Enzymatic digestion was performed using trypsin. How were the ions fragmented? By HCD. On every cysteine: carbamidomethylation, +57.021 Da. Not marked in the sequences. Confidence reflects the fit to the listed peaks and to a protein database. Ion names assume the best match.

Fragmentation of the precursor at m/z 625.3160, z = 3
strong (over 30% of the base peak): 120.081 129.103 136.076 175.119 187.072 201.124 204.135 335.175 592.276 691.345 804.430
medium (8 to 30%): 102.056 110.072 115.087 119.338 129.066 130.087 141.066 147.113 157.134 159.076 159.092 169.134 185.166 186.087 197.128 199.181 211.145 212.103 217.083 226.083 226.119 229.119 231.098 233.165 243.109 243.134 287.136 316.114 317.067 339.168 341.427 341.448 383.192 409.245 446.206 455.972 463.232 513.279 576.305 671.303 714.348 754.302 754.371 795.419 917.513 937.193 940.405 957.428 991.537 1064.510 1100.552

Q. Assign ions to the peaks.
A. 102.056 = immonium E; 129.103 = y1-H2O+; 130.087 = y1-NH3+; 147.113 = y1+; 159.076 = a2+; 187.072 = b2+; 204.135 = y2+; 287.136 = int. QTG; 316.114 = b3+; 335.175 = y3+; 446.206 = y4-NH3+; 463.232 = y4+; 592.276 = y5+; 671.303 = b6+; 691.345 = y6+; 804.430 = y7+; 917.513 = y8+; 940.405 = b9-NH3+; 957.428 = b9+

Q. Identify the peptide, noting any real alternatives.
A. ADELNQTGQILVEQMGK
Chance of being right: 99%
Close rivals: none found

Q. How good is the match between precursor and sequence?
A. +0.6 ppm, based on a calculated m/z of 625.3157.